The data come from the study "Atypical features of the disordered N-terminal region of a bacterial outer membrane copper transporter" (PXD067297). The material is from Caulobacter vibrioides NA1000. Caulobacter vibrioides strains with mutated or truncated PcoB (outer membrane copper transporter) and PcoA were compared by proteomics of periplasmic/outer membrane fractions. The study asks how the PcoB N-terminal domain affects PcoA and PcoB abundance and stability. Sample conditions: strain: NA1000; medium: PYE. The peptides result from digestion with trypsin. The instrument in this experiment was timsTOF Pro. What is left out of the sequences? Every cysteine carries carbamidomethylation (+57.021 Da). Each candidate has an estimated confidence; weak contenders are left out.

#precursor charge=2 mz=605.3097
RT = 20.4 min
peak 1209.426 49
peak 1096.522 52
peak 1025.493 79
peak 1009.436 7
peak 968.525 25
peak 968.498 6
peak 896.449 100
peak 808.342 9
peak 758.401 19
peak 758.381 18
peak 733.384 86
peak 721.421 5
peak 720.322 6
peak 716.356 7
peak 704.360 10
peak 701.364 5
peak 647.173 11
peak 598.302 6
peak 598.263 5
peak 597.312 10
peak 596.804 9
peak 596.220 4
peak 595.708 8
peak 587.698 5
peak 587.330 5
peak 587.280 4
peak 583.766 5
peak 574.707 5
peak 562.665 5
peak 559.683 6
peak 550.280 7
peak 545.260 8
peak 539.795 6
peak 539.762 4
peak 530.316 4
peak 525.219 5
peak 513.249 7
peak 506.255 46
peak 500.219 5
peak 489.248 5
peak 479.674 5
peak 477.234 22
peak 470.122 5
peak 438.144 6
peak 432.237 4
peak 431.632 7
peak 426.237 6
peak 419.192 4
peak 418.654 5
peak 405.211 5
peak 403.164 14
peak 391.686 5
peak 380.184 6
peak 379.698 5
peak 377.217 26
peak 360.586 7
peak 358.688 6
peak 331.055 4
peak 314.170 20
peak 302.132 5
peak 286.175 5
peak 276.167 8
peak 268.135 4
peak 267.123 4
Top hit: LAEYQVETTR
Confidence: 0.99
PTMs: none; Chemical formula: C52H84N14O19; Theoretical neutral mass: 1208.6037 Da; Error: +0.9 ppm; Share of listed intensity explained: 58%; Bond coverage: 7 of 9; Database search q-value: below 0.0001; Species: Caulobacter vibrioides; Measured neutral mass: 1208.605 Da
What each peak is: [(276.167, "y2+"), (377.217, "y3+"), (506.255, "y4+"), (733.384, "y6+"), (896.449, "y7+"), (1025.493, "y8+"), (513.249, "y8++"), (1096.522, "y9+"), (314.170, "b3+"), (477.234, "b4+"), (704.360, "b6+"), (716.356, "y6-NH3+"), (358.688, "y6-NH3++"), (539.762, "y9-H2O++"), (587.280, "b5-H2O+"), (286.175, "a3+"), (596.804, "p-NH3++"), (597.312, "p-NH3++ 13C")]